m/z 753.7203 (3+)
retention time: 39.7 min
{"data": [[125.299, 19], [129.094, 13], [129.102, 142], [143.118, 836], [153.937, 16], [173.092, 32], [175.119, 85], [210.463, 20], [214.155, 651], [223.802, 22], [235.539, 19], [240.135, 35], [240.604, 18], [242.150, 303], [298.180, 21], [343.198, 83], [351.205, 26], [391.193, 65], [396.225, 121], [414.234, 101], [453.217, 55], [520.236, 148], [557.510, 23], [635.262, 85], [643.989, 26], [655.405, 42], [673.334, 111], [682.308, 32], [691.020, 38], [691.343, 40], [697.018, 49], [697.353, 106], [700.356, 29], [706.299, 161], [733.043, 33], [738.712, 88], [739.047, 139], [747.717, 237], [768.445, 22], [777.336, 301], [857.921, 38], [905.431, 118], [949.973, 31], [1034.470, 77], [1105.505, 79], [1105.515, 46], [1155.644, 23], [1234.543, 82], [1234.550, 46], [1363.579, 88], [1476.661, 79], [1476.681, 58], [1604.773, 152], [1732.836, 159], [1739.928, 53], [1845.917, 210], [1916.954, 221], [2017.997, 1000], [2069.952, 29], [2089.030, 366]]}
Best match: (+57.02)-LATALQKLEEAEKAADESER - 85%
Formula: C94H159N27O37; Monoisotopic mass: 2258.1390 Da; Explained intensity: 84%; Backbone bonds with an ion: 18 of 19; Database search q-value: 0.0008
What each peak is: [(2017.997, "y18"), (143.118, "a1"), (214.155, "a2"), (2089.030, "y19"), (242.150, "b2"), (777.336, "y7"), (747.717, "precursor-H2O+++"), (1916.954, "y17"), (1845.917, "y16"), (706.299, "y6"), (1732.836, "y15"), (1604.773, "y14"), (520.236, "y4"), (396.225, "b4-H2O"), (905.431, "y8"), (673.334, "y18+++"), (697.353, "y19+++ isotope"), (414.234, "b4"), (175.119, "y1"), (635.262, "y5"), (343.198, "b3"), (1034.470, "y9"), (391.193, "y3"), (1476.681, "y13"), (453.217, "y8++"), (1739.928, "b16"), (697.018, "y19+++"), (1105.515, "y10"), (1234.550, "y11"), (857.921, "y15-H2O++"), (682.308, "y12++"), (173.092, "internal-AT"), (949.973, "y17-H2O++")]

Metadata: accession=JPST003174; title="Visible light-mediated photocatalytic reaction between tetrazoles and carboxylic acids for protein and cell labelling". Experimental condition: material: aldolase protein. Digested with trypsin. Fragmentation mode: HCD.